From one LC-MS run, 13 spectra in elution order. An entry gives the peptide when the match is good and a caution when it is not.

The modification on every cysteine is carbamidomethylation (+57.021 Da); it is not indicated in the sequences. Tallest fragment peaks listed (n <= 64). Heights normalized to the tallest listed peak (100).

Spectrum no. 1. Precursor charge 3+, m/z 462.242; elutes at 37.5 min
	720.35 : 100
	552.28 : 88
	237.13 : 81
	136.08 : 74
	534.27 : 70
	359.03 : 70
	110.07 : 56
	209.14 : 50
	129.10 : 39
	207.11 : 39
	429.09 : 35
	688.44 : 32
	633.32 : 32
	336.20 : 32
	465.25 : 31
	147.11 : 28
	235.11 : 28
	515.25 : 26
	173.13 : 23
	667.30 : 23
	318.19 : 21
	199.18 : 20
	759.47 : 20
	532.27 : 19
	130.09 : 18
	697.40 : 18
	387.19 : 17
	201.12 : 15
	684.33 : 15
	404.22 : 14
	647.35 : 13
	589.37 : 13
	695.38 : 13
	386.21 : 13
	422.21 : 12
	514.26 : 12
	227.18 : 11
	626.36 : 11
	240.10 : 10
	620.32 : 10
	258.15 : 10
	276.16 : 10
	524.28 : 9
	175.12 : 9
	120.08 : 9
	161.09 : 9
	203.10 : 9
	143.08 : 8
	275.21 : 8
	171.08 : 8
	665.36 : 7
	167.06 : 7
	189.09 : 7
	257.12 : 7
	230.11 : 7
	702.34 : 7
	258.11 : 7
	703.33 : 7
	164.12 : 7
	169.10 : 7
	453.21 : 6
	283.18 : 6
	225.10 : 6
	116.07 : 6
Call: HVVQ[Deamidated]SISTQQEK
Chance of being right: 0.99
PTMs: deamidation on Q4
Elemental formula: C58H97N17O22
Monoisotopic mass: 1383.6994 Da
Share of listed intensity explained: 63%
Species: Homo sapiens
Precursor neutral mass: 1383.704 Da
Assignments: imm. H = 110.07; y1-18 = 129.10; y1-17 = 130.09; y1 = 147.11; internal-ST-28 = 161.09; internal-ST-18 = 171.08; internal-SI-28 = 173.13; internal-ST = 189.09; internal-SI = 201.12; a2 = 209.14; internal-TQ = 230.11; b2 = 237.13; internal-QE-18 = 240.10; internal-QQ = 257.12; internal-QE = 258.11; y2-18 = 258.15; y2 = 276.16; b3-18 = 318.19; b3 = 336.20; y3-18 = 386.21; y3-17 = 387.19; y3 = 404.22; b4 = 465.25; y4-18 = 514.26; y4-17 = 515.25; a5 = 524.28; y4 = 532.27; b5-18 = 534.27; b5 = 552.28; y5 = 633.32; b6-18 = 647.35; b6 = 665.36; y6-18 = 702.34; y6-17 = 703.33; y6 = 720.35

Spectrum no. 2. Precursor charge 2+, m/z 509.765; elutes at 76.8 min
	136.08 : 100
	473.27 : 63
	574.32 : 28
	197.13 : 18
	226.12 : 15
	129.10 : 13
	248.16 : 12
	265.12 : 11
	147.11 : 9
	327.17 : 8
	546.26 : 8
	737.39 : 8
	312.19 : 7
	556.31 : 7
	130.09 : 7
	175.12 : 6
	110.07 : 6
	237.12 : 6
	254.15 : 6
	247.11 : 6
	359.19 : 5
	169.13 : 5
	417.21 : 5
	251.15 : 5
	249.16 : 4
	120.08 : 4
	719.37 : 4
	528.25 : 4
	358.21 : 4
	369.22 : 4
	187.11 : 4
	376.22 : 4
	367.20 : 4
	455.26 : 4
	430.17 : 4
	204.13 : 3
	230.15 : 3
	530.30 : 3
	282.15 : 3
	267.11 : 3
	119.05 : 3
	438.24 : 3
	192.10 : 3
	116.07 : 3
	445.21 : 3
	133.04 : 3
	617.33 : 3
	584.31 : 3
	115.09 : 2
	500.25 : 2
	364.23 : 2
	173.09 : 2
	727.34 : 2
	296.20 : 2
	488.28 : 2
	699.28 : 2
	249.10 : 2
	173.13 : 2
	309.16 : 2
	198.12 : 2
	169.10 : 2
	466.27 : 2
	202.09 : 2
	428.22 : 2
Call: [Gln->pyro-Glu]-QGLYTPQTK
Chance of being right: 0.99
PTMs: cyclisation to pyroglutamate on the N-terminus
Elemental formula: C46H71N11O15
Monoisotopic mass: 1017.5131 Da
Share of listed intensity explained: 71%
Species: Homo sapiens
Precursor neutral mass: 1017.515 Da
Assignments: y1-18 = 129.10; y1-17 = 130.09; imm. Y = 136.08; y1 = 147.11; internal-PQ-28 = 198.12; internal-PQ = 226.12; y2-18 = 230.15; y2 = 248.16; a3 = 254.15; b3-17 = 265.12; b3 = 282.15; internal-TPQ-18 = 309.16; internal-TPQ = 327.17; y3-18 = 358.21; y3-17 = 359.19; y3 = 376.22; a4 = 417.21; internal-TPQT = 428.22; b4 = 445.21; y4-18 = 455.26; y4 = 473.27; b5-18 = 528.25; b5 = 546.26; y5-18 = 556.31; y5 = 574.32; y6-18 = 719.37; y6 = 737.39

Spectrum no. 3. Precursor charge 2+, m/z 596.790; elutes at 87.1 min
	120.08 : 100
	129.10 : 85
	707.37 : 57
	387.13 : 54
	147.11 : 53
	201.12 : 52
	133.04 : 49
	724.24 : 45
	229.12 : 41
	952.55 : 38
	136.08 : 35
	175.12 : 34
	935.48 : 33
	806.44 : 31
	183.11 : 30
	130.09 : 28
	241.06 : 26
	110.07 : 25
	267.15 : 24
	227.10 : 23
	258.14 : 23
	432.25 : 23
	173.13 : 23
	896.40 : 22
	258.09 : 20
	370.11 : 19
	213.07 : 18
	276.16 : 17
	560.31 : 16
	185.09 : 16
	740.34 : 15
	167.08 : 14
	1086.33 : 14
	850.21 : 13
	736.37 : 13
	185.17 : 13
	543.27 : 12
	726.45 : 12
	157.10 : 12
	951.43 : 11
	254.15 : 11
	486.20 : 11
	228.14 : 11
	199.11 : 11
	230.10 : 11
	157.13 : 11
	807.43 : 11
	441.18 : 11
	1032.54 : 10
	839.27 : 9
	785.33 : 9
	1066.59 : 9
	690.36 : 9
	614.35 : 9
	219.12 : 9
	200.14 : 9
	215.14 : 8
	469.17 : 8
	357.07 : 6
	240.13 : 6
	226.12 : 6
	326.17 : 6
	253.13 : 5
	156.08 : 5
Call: CPEVFQGVEK
Chance of being right: 0.99
PTMs: only the fixed ones
Elemental formula: C52H81N13O17S
Monoisotopic mass: 1191.5594 Da
Share of listed intensity explained: 46%
Species: Homo sapiens
Precursor neutral mass: 1191.565 Da
Assignments: imm. F = 120.08; y1-18 = 129.10; y1-17 = 130.09; a1 = 133.04; y1 = 147.11; a2 = 230.10; b2 = 258.09; y2-18 = 258.14; y2 = 276.16; internal-PEV = 326.17; b3 = 387.13; y4 = 432.25; b4 = 486.20; y5-17 = 543.27; y5 = 560.31; y6 = 707.37; y7 = 806.44; y8 = 935.48; y9 = 1032.54

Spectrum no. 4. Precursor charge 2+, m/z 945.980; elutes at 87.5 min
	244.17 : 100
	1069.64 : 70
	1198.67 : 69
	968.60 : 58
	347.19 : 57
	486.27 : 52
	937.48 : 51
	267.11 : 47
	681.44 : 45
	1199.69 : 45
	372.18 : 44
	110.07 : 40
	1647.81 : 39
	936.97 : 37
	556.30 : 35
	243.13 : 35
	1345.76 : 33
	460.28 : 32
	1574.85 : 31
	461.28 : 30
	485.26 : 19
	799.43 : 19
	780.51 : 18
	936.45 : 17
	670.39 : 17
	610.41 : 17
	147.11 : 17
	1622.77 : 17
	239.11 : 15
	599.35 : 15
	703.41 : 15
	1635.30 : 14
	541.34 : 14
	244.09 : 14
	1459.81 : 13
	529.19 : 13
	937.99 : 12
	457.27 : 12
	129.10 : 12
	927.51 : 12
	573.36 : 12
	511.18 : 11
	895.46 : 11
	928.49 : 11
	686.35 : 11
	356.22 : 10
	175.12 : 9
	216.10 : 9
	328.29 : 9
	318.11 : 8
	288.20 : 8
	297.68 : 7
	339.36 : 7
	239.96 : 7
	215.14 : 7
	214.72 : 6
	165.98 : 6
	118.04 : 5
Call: TSQDNFETSTVARPIPK
Chance of being right: 0.99
PTMs: none
Elemental formula: C81H131N23O29
Monoisotopic mass: 1889.9483 Da
Share of listed intensity explained: 47%
Species: Homo sapiens
Precursor neutral mass: 1889.945 Da
Assignments: y1-18 = 129.10; y1 = 147.11; internal-SQ = 216.10; internal-QD = 244.09; y2 = 244.17; b5-17 = 529.19; y5 = 610.41; y6 = 681.44; y7 = 780.51; y16^2 = 895.46; parent-18^2 = 936.97; parent-17^2 = 937.48; y9 = 968.60; y10 = 1069.64; y11 = 1198.67; y12 = 1345.76; y13 = 1459.81; y14 = 1574.85; b15 = 1647.81

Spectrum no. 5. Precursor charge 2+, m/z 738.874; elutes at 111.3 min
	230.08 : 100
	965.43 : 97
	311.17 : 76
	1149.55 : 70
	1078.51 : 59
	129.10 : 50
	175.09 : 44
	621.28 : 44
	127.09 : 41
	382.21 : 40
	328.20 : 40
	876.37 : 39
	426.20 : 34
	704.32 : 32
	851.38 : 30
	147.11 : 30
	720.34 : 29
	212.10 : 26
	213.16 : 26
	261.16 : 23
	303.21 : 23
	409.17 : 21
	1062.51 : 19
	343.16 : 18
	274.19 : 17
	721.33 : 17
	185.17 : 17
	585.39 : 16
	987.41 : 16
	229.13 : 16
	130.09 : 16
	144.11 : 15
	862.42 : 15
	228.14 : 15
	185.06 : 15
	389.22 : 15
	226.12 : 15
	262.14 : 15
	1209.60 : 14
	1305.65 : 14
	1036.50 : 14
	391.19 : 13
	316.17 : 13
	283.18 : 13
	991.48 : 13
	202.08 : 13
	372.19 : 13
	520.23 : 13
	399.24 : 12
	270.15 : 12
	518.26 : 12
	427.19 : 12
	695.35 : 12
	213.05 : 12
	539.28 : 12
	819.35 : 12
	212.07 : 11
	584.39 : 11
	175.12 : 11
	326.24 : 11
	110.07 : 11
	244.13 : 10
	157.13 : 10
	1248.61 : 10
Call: [Carbamyl]-KGVAINMVTEEDK
Chance of being right: 0.98
PTMs: carbamylation on the N-terminus
Elemental formula: C61H105N17O23S
Monoisotopic mass: 1475.7290 Da
Share of listed intensity explained: 50%
Species: Homo sapiens
Precursor neutral mass: 1475.733 Da
Assignments: y1-18 = 129.10; y1-17 = 130.09; a1 = 144.11; y1 = 147.11; b2-17 = 212.10; internal-IN = 228.14; b2 = 229.13; y2-18 = 244.13; y2 = 262.14; b3-17 = 311.17; b3 = 328.20; b4-17 = 382.21; y3 = 391.19; b4 = 399.24; y7^2 = 426.20; y4 = 520.23; y5 = 621.28; y6 = 720.34; y7 = 851.38; y8 = 965.43; y9 = 1078.51; y10 = 1149.55; y11 = 1248.61; y12 = 1305.65

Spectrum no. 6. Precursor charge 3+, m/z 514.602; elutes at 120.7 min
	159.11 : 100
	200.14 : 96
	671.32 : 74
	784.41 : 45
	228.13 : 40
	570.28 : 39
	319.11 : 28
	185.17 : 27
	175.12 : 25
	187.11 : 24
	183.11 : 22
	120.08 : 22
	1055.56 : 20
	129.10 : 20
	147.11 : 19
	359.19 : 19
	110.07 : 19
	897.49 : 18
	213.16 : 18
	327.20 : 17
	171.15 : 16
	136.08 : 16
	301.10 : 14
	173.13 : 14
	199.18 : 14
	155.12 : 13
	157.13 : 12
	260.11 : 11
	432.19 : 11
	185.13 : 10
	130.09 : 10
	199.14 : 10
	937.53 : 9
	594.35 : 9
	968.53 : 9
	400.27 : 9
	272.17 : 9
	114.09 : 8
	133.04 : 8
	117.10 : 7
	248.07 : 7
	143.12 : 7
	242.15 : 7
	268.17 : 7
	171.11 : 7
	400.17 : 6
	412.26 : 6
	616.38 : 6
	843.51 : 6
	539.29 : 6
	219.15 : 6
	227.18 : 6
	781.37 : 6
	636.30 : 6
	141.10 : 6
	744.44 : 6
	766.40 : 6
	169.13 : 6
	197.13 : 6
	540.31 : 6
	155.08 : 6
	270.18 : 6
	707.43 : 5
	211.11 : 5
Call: NLVCSALLTGSNHR
Chance of being right: 0.99
PTMs: only the fixed ones
Elemental formula: C63H108N22O21S
Monoisotopic mass: 1540.7780 Da
Share of listed intensity explained: 47%
Species: Homo sapiens
Precursor neutral mass: 1540.784 Da
Assignments: imm. H = 110.07; imm. C(cam) = 133.04; y1 = 175.12; a2 = 200.14; b2-17 = 211.11; b2 = 228.13; internal-CSA-18 = 301.10; internal-CSA = 319.11; b3 = 327.20; internal-LTGS = 359.19; internal-CSAL = 432.19; y5 = 570.28; y6 = 671.32; y7-18 = 766.40; y7 = 784.41; y8 = 897.49; y9 = 968.53; y10 = 1055.56

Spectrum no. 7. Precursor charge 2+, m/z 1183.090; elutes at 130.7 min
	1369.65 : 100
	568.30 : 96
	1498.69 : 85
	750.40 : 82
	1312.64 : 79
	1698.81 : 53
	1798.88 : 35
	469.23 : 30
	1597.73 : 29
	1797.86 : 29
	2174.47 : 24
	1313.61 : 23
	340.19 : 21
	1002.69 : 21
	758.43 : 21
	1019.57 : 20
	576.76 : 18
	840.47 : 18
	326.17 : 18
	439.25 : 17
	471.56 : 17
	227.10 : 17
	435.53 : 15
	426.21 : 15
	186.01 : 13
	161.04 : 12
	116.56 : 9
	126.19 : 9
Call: VPEIEVTVEGPNNN[Deamidated]NPQTSAVR
Chance of being right: 0.25
Other possibilities: VPEIEVTVEGPNNNN[Deamidated]PQTSAVR, probability 0.25; VPEIEVTVEGPN[Deamidated]NNNPQTSAVR, probability 0.20; VPEIEVTVEGPNN[Deamidated]NNPQTSAVR, probability 0.20
The fragments leave the site open.
Species: Homo sapiens
Precursor neutral mass: 2364.165 Da
Assignments under the best match: internal-PE = 227.10; b3 = 326.17; internal-PEI = 340.19; b4 = 439.25; internal-PEIE = 469.23; b5 = 568.30; b7-18 = 750.40; y7 = 758.43; y12 = 1312.64; y13 = 1369.65; y14 = 1498.69; y15 = 1597.73; y16 = 1698.81; y17 = 1797.86; y17+i = 1798.88

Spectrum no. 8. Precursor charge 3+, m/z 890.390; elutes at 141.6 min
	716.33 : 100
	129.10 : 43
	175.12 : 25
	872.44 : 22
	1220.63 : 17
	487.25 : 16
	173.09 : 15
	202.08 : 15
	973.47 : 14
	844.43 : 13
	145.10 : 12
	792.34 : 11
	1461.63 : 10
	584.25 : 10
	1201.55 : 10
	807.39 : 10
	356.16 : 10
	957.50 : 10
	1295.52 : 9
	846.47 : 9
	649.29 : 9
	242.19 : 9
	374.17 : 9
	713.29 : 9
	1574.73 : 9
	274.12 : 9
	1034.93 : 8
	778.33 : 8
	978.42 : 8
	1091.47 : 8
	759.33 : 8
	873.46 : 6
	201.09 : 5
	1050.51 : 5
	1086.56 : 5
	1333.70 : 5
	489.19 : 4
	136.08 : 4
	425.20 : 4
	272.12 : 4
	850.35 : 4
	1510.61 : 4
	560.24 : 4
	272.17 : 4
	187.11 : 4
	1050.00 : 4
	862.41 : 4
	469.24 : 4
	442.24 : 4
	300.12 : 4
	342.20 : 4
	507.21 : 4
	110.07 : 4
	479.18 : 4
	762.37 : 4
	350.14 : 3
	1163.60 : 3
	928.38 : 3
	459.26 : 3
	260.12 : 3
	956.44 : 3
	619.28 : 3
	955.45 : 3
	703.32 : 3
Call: TASNIIDVSAADSQGMEQHEYMDR picked at isotope +1
Chance of being right: 0.85
Other possibilities: another sequence or form, probability 0.15
PTMs: none
Elemental formula: C108H170N32O43S2
Monoisotopic mass: 2667.1541 Da
Share of listed intensity explained: 28%
Species: Homo sapiens
Precursor neutral mass: 2668.148 Da (M+1 peak)
Assignments: imm. H = 110.07; imm. Y = 136.08; a2 = 145.10; b2 = 173.09; y1 = 175.12; b3 = 260.12; internal-IID = 342.20; b4-18 = 356.16; b4 = 374.17; a5 = 459.26; b5-18 = 469.24; b5 = 487.25; y4 = 584.25; y5 = 713.29; y6 = 850.35; y7 = 978.42; y18^2 = 1034.93; y19^2 = 1091.47; y10 = 1295.52; y12 = 1510.61

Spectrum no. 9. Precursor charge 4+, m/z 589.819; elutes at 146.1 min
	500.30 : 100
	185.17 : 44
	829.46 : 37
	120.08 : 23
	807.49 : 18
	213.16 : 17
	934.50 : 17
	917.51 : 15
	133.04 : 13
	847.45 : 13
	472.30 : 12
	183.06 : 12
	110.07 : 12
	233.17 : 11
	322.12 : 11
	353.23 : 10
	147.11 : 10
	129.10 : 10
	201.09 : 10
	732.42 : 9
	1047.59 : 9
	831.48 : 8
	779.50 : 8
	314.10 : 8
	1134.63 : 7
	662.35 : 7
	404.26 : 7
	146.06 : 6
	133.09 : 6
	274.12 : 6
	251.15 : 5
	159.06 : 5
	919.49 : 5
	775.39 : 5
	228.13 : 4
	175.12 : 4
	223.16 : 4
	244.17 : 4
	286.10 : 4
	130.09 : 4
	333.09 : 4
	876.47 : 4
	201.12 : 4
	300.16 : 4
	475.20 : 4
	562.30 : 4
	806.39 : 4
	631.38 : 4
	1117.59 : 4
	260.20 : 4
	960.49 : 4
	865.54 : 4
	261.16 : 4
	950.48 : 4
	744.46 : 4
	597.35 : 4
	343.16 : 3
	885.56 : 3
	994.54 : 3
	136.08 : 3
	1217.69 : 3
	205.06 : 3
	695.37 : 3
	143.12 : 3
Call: RPVFPPLCGDGLLSGKEETRK
Chance of being right: 0.99
PTMs: only the fixed ones
Elemental formula: C103H170N30O31S
Monoisotopic mass: 2355.2369 Da
Share of listed intensity explained: 51%
Species: Homo sapiens
Precursor neutral mass: 2355.247 Da
Assignments: imm. F = 120.08; y1-18 = 129.10; y1-17 = 130.09; imm. C(cam) = 133.04; y1 = 147.11; internal-LS = 201.12; internal-CGD = 333.09; internal-GDGL = 343.16; b3 = 353.23; y3 = 404.26; a4 = 472.30; b4 = 500.30; b5 = 597.35; y5 = 662.35; y13^2 = 695.37; y14^2 = 775.39; a7 = 779.50; b7 = 807.49; y7-18 = 829.46; y8 = 934.50; y9 = 1047.59; y11 = 1217.69

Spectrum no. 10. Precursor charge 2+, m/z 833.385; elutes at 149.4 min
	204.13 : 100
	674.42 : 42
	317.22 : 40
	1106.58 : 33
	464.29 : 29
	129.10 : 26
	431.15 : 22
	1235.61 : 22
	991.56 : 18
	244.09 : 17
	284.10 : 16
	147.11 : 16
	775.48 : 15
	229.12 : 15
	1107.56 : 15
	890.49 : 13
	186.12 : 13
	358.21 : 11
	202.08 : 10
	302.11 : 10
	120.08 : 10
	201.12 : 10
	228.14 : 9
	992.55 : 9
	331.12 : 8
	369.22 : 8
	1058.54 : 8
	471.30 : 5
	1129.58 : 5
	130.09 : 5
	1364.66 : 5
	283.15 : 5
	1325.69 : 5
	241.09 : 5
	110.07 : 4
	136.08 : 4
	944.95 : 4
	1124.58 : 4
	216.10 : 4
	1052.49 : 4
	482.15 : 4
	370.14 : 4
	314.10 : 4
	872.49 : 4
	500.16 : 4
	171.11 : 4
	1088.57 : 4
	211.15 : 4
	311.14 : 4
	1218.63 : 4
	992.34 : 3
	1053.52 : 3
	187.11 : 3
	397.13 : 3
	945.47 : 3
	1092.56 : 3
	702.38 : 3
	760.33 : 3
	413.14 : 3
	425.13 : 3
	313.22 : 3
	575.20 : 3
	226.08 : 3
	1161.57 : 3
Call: [Carbamyl]-GSNEEDTDTPLFIGK
Chance of being right: 0.99
PTMs: carbamylation on the N-terminus
Elemental formula: C70H108N18O29
Monoisotopic mass: 1664.7530 Da
Share of listed intensity explained: 73%
Species: Homo sapiens
Precursor neutral mass: 1664.755 Da
Assignments: imm. F = 120.08; y1-18 = 129.10; y1-17 = 130.09; y1 = 147.11; internal-IG = 171.11; y2-18 = 186.12; y2-17 = 187.11; internal-SN = 202.08; y2 = 204.13; internal-PL = 211.15; internal-NE-28 = 216.10; internal-NE-18 = 226.08; internal-NE = 244.09; b3-18 = 284.10; b3 = 302.11; y3 = 317.22; internal-SNE = 331.12; internal-PLF = 358.21; b4-18 = 413.14; b4 = 431.15; y4 = 464.29; internal-PLFI = 471.30; y6 = 674.42; y7 = 775.48; y8-18 = 872.49; y8 = 890.49; b9 = 992.34; y10-18 = 1088.57; y10 = 1106.58; y11 = 1235.61; y12 = 1364.66

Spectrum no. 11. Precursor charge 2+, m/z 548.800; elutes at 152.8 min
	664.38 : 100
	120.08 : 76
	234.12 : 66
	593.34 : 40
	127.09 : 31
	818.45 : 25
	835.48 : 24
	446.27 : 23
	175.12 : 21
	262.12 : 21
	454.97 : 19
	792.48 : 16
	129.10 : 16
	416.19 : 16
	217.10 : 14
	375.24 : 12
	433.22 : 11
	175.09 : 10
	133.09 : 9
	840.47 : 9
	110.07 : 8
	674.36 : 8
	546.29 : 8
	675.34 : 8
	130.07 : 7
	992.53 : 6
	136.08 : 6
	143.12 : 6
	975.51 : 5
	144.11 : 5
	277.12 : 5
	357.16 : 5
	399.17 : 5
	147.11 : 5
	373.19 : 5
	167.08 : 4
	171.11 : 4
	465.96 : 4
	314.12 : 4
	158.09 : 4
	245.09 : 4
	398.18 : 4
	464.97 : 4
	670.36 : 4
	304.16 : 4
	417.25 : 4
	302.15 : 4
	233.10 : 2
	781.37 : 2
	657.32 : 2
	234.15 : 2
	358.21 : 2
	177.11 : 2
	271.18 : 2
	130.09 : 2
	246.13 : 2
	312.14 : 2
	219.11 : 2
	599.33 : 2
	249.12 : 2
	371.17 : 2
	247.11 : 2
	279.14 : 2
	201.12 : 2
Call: NFK[Carbamyl]AFASLR
Chance of being right: 0.90
Other possibilities: [Carbamyl]-NFKAFASLR, probability 0.05
The fragments leave the site open.
PTMs: carbamylation on K3
Elemental formula: C50H77N15O13
Monoisotopic mass: 1095.5825 Da
Share of listed intensity explained: 61%
Species: Homo sapiens
Precursor neutral mass: 1095.585 Da
Assignments under the best match: imm. F = 120.08; y1-17 = 158.09; y1 = 175.12; internal-SL = 201.12; internal-AF = 219.11; a2 = 234.12; b2-17 = 245.09; b2 = 262.12; y2-17 = 271.18; y3-17 = 358.21; y3 = 375.24; b3-17 = 416.19; b3 = 433.22; y4 = 446.27; y5 = 593.34; y6 = 664.38; y7-17 = 818.45; y7 = 835.48

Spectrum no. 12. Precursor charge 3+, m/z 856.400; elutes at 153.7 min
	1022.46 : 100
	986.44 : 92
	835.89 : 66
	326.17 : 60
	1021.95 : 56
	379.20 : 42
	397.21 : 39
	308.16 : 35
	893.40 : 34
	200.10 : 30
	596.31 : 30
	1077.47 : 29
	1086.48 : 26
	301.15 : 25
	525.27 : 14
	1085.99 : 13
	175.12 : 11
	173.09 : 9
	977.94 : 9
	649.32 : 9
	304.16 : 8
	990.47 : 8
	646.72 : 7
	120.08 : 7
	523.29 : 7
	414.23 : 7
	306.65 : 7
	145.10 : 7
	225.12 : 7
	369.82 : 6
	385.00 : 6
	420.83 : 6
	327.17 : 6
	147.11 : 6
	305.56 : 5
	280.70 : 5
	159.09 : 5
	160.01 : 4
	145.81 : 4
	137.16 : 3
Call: [Gln->pyro-Glu]-QITAQAWDGTTDYQVEETSRER
Chance of being right: 0.90
PTMs: cyclisation to pyroglutamate on the N-terminus
Elemental formula: C108H163N31O42
Monoisotopic mass: 2566.1572 Da
Share of listed intensity explained: 77%
Species: Homo sapiens
Precursor neutral mass: 2566.178 Da
Assignments: internal-TA-28 = 145.10; imm. W = 159.09; internal-TA = 173.09; y1 = 175.12; internal-AQ = 200.10; b2 = 225.12; internal-TAQ = 301.15; y2 = 304.16; b3-18 = 308.16; b3 = 326.17; b4-18 = 379.20; b4 = 397.21; internal-ITAQ = 414.23; b5 = 525.27; b6 = 596.31; y14^2 = 835.89; y15^2 = 893.40; y16-17^2 = 977.94; y16^2 = 986.44; y17^2 = 1021.95; y18-17^2 = 1077.47; y18^2 = 1085.99; y18^2+i = 1086.48

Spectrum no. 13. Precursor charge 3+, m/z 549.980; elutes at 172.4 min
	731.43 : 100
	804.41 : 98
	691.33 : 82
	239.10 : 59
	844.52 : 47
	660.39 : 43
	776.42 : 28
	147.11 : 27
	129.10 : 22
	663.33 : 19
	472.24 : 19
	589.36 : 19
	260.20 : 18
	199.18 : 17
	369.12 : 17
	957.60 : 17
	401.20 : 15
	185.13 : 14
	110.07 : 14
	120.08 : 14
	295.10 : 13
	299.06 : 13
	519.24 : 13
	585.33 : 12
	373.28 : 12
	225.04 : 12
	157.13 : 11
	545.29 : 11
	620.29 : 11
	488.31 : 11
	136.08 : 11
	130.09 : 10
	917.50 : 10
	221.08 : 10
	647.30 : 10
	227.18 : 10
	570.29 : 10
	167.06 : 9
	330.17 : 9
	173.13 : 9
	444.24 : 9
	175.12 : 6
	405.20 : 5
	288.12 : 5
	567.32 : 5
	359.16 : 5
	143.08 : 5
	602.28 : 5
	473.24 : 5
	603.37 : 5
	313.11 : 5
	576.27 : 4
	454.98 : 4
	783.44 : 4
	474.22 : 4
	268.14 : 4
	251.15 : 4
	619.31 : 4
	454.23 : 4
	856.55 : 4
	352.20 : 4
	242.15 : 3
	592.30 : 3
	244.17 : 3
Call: [Gln->pyro-Glu]-QRHNTALLAATDLLK
Chance of being right: 0.99
PTMs: cyclisation to pyroglutamate on the N-terminus
Elemental formula: C72H122N22O22
Monoisotopic mass: 1646.9104 Da
Share of listed intensity explained: 70%
Species: Homo sapiens
Precursor neutral mass: 1646.918 Da
Assignments: imm. H = 110.07; y1-18 = 129.10; y1-17 = 130.09; internal-AA = 143.08; y1 = 147.11; internal-AL-28 = 157.13; internal-AL = 185.13; internal-LL-28 = 199.18; internal-LL = 227.18; y2 = 260.20; b2 = 268.14; internal-ATD = 288.12; internal-TDL = 330.17; internal-AATD = 359.16; y3 = 373.28; internal-ATDL = 401.20; b3 = 405.20; y4 = 488.31; b4 = 519.24; y5 = 589.36; a5 = 592.30; b5-18 = 602.28; b5 = 620.29; y6 = 660.39; a6 = 663.33; b6 = 691.33; y7 = 731.43; a7 = 776.42; b7 = 804.41; y8 = 844.52; b8 = 917.50; y9 = 957.60

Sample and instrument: The analysed material came from Homo sapiens. The sample: strain: HEK293T; material: cells; method: Q Exactive, data-dependent MS/MS. Protease used: trypsin. Precursor fragmentation: HCD.